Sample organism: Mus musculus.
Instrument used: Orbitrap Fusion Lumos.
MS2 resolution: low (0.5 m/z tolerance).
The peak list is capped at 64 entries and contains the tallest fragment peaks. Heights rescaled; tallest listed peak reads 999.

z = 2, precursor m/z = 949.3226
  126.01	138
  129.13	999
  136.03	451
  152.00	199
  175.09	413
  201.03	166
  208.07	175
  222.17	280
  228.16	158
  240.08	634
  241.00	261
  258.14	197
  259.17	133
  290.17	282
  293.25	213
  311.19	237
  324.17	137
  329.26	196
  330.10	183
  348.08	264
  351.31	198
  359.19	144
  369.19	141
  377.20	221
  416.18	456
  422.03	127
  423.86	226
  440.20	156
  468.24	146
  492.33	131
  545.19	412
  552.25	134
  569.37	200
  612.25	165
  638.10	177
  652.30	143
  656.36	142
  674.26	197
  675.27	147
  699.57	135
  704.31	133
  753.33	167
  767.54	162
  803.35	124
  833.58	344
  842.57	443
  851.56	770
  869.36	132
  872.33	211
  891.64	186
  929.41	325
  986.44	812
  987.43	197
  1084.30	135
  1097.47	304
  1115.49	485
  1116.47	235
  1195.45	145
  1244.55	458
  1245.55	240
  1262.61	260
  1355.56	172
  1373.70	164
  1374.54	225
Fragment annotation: 175.09 [y1] | 290.17 [y2] | 656.36 [y11^2] | 258.14 [b2] | 329.26 [b3] | 359.19 [y3-H3PO4] | 416.18 [y4-H3PO4] | 545.19 [y5-H3PO4] | 674.26 [y6-H3PO4] | 803.35 [y7-H3PO4] | 1084.30 [y10-H3PO4] | 240.08 [b2-H2O] | 311.19 [b3-H2O] | 569.37 [b5-H2O] | 440.20 [b4-H2O or y3-NH3]
Matches:
1. EKAEEEGGS(ph)EEEGS(ph)DR 99%
Modifications: phosphorylation on S9 and phosphorylation on S14; Explained intensity: 24%; Bonds covered: 5 of 15; Protein: Neurofilament medium polypeptide (Nefm, P08553); Position in protein: 707-722; Neutral mass: 1896.631 Da